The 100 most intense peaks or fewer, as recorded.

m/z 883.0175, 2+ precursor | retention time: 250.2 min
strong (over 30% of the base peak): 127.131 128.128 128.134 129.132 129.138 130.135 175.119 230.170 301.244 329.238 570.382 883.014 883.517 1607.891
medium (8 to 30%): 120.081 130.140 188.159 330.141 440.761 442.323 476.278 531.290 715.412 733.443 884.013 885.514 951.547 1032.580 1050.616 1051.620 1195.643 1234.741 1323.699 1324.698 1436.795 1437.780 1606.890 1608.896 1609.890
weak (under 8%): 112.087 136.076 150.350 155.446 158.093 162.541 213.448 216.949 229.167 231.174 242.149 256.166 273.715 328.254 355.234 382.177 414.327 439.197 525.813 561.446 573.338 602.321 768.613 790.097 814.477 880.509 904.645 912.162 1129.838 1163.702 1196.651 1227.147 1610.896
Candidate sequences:
* [+229.1629]-VIQYFAVIAAIGDR	almost certain
Modified residues: a TMT 6/10/11-plex tag on the N-terminus | Molecular formula: C80[13C]4H134N19[15N]O21 | Matched intensity: 84% | Cleavages seen: 10 of 13 | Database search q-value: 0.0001 | From protein: Myosin-7 (MYH7, G1TW48) | Organism: Oryctolagus cuniculus
Explained peaks: 112.087 R-NH3 immonium, 120.081 F immonium, 127.131 reporter, 128.128 reporter, 128.134 reporter, 129.132 reporter, 129.138 reporter, 130.135 reporter, 130.140 reporter, 136.076 Y immonium, 158.093 y1-NH3, 175.119 y1, 230.170 tag ion, 231.174 tag ion iso1, 242.149 int IQ, 256.166 int IAA, 301.244 a1, 329.238 b1, 330.141 y3-NH3, 355.234 int AVIA, 382.177 int YFA, 414.327 a2, 439.197 int QYF, 442.323 b2, 531.290 y5, 570.382 b3, 602.321 y6, 715.412 y7, 733.443 b4, 814.477 y8, 880.509 b5, 883.014 prec++, 883.517 prec++ iso1, 884.013 prec++ iso2, 885.514 y9, 951.547 b6, 1032.580 y10, 1050.616 b7, 1051.620 b7 iso1, 1163.702 b8, 1195.643 y11, 1196.651 y11 iso1, 1234.741 b9, 1323.699 y12, 1324.698 y12 iso1, 1436.795 y13

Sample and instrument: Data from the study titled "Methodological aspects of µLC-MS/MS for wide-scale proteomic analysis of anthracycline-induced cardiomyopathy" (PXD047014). Organism(s): Oryctolagus cuniculus. The study tests whether microflow LC-MS/MS can replace nanoflow LC-MS/MS for deep TMT-based proteomics, applied to rabbit left ventricular myocardium from severe daunorubicin-induced cardiomyopathy. Three daunorubicin-treated and three saline control rabbits were TMT-labelled, pooled, and analysed after 1D or 2D (high-pH fractionation) separation. Conditions of this sample: strain: New Zealand White; material: left ventricular myocardium; tmt channels: daunorubicin-treated and saline control, 3 animals each. Proteolysis: trypsin. The spectra come from Q Exactive, and fragmentation was by HCD.